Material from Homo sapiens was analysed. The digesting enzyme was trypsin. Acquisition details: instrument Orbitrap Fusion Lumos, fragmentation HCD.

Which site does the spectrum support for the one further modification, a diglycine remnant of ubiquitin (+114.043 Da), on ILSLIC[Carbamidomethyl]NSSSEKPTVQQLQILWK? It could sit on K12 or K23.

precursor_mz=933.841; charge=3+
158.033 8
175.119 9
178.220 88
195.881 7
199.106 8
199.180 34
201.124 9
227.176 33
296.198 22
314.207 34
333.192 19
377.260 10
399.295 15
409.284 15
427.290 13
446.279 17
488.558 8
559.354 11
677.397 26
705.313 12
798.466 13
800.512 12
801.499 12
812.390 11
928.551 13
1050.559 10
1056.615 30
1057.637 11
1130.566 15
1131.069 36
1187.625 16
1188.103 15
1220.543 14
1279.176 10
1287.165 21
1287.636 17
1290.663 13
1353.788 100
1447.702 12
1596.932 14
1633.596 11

site: K12 | peptide: ILSLIC[Carbamidomethyl]NSSSEK[GG]PTVQQLQILWK. Ion evidence (y11^2+ at 677.397, y8 at 1056.615 and y11 at 1353.788) fits K12, not K23.

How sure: firm
Explained peaks: 199.106 internal-PT; 199.180 a2; 201.124 internal-LS; 227.176 b2; 296.198 b3-H2O; 314.207 b3; 333.192 y2; 399.295 a4; 409.284 b4-H2O; 427.290 b4; 446.279 y3; 559.354 y4; 677.397 y11^2+; 798.466 y12^2+; 800.512 y6; 928.551 y7; 1050.559 y17^2+; 1056.615 y8; 1130.566 y18^2+; 1131.069 y18^2+ isotope; 1287.165 y21^2+; 1353.788 y11